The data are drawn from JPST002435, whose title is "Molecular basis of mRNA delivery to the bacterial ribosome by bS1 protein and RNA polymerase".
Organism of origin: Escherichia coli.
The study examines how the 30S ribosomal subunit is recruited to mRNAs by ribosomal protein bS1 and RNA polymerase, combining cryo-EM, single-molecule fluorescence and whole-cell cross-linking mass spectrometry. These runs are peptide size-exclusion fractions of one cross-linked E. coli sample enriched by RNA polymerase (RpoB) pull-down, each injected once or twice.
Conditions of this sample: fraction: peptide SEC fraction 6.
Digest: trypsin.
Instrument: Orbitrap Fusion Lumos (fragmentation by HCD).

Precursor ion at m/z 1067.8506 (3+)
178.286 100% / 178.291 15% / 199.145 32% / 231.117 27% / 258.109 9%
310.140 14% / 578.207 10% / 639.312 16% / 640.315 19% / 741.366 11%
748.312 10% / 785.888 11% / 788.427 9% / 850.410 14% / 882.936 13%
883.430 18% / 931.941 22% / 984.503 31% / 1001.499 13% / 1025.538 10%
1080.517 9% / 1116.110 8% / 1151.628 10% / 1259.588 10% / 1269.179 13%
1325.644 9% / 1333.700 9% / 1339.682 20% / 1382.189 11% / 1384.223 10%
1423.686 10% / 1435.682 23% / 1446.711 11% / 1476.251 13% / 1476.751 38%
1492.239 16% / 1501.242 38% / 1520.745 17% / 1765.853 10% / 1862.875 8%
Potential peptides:
- RIEDGINQVQC(cam)SVAEYPEAITYLLEQY (high, 90%)
Mods: carbamidomethylation on C11 | Molecular formula: C141H217N35O48S | Intensity explained: 21% | Bond coverage: 8 of 26 | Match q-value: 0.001 | Observed mass: 3200.530 Da | Residues whose order the peaks leave open: R1-V9, Q10-A14, P17-A19, I20-L23, Q26-Y27
Explained peaks: y2 = 310.140, b13-H2O²⁺ = 741.366, b14²⁺ = 785.888, b15²⁺ = 850.410, b16²⁺ = 931.941, b9 = 1025.538, b19²⁺ = 1080.517, b23²⁺ = 1325.644, y11 = 1339.682, b24²⁺ = 1382.189, b25²⁺ = 1446.711, b16 = 1862.875